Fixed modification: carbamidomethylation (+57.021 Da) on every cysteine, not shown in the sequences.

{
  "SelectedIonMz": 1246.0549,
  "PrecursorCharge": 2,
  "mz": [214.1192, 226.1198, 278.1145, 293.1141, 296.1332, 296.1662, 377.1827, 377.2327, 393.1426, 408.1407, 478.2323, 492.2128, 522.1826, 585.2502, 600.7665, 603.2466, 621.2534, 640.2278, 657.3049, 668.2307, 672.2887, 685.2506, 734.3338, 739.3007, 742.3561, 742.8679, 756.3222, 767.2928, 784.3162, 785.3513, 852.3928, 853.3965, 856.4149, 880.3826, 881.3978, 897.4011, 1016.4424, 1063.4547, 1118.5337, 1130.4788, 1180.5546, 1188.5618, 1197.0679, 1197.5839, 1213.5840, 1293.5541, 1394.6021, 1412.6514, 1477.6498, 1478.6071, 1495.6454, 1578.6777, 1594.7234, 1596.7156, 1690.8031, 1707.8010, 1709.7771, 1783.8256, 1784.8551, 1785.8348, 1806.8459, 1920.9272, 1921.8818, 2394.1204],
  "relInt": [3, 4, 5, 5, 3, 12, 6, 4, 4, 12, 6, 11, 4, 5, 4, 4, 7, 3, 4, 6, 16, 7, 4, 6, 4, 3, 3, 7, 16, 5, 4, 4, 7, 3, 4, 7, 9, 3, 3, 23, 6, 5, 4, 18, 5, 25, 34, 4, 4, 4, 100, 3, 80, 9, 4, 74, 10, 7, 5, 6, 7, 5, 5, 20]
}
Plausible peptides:
#1 YEDYNVIVTTYNCAISSSDDR[+6.0201], probability 0.99
Molecular formula: C99[13C]6H157N27O41S | Calculated monoisotopic mass: 2490.0952 Da | Error: +0.0 ppm | Bond coverage: 15 of 20 | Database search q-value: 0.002 | Protein: SWI/SNF-related matrix-associated actin-dependent regulator of chromatin subfamily A containing DEAD/H box 1 (SMARCAD1, Q9H4L7)
Ion assignments: 214.1192: internal-NV | 278.1145: internal-YN | 293.1141: b2 | 296.1662: y2 | 377.1827: internal-YNV | 393.1426: internal-DYN | 408.1407: b3 | 492.2128: internal-DYNV | 522.1826: internal-EDYN | 585.2502: y5 | 668.2307: b5-17 | 672.2887: y6 | 685.2506: b5 | 756.3222: a6 | 767.2928: b6-17 | 784.3162: b6 | 856.4149: y8 | 880.3826: b7-17 | 897.4011: b7 | 1016.4424: y9 | 1130.4788: y10 | 1180.5546: b10-18 | 1293.5541: y11 | 1394.6021: y12 | 1477.6498: y13-18 | 1478.6071: y13-17 | 1495.6454: y13 | 1594.7234: y14 | 1707.8010: y15 | 1806.8459: y16 | 1920.9272: y17

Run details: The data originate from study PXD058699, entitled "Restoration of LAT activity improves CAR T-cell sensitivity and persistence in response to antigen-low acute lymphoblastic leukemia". Sample organism: Homo sapiens. Digestion protease: trypsin. Acquired on Q Exactive HF-X. These are deconvoluted peaks, so an ion of higher charge, the precursor included, can appear at its 1+ m/z.